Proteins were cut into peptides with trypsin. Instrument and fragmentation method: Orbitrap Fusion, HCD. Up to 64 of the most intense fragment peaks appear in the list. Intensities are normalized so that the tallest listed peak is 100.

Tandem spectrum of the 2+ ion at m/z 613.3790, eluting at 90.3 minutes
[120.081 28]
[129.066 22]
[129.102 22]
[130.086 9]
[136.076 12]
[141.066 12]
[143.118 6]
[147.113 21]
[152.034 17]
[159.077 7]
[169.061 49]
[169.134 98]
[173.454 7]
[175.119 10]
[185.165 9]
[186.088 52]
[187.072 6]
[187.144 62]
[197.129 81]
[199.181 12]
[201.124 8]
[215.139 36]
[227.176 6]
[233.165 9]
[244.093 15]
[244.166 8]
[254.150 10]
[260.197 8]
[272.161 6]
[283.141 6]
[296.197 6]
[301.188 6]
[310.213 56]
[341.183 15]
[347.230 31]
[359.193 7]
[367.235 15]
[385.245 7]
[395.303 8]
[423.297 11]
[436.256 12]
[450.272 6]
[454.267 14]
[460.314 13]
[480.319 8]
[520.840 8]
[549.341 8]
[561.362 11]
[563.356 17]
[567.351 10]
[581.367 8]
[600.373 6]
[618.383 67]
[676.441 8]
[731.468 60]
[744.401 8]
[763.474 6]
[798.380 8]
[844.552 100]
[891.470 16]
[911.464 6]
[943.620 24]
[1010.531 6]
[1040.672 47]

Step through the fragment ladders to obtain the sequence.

The precursor is at m/z 613.3790, its charge is 2+, and its neutral mass is 1224.743 Da.

y series, read from the C-terminus, beginning at water plus a proton (19.018):
y1 147.113: +128.095 = K
y2 260.197: +113.084 = L/I
y3 347.230: +87.033 = S
y4 460.314: +113.084 = L/I
y5 561.362: +101.048 = T
y6 618.383: +57.021 = G
y7 731.468: +113.085 = L/I
y8 844.552: +113.084 = L/I
y9 943.620: +99.068 = V
y10 1040.672: +97.052 = P
Last y ion to whole peptide (MH+): 185.08 = a mass that would fit A + N, or G + Q

b ladder, read from the N-terminal end, beginning with a proton (1.007):
b2 186.088: +185.081 = a mass that would fit A + N, or G + Q
b3 283.141: +97.053 = P

Result: [185.081 Da]PVLLGTLSLK, incomplete where a mass is shown. Each L may be isoleucine.

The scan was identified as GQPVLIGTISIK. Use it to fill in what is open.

The gap of 185.081 is GQ, calculated 185.080.
Its calculated mass is 1224.744 Da, and the precursor gives 1224.743.

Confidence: 99%
Peak assignments: 147.113 (y1+), 260.197 (y2+), 347.230 (y3+), 460.314 (y4+), 561.362 (y5+), 618.383 (y6+), 731.468 (y7+), 844.552 (y8+), 943.620 (y9+), 1040.672 (y10+), 520.840 (y10++), 186.088 (b2+), 283.141 (b3+), 129.102 (y1-H2O+), 130.086 (y1-NH3+), 600.373 (y6-H2O+), 169.061 (b2-NH3+), 254.150 (int. IGT-H2O), 272.161 (int. IGT), 310.213 (int. PVL), 359.193 (int. GTIS), 385.245 (int. LIGT), 423.297 (int. PVLI), 480.319 (int. PVLIG), 581.367 (int. PVLIGT)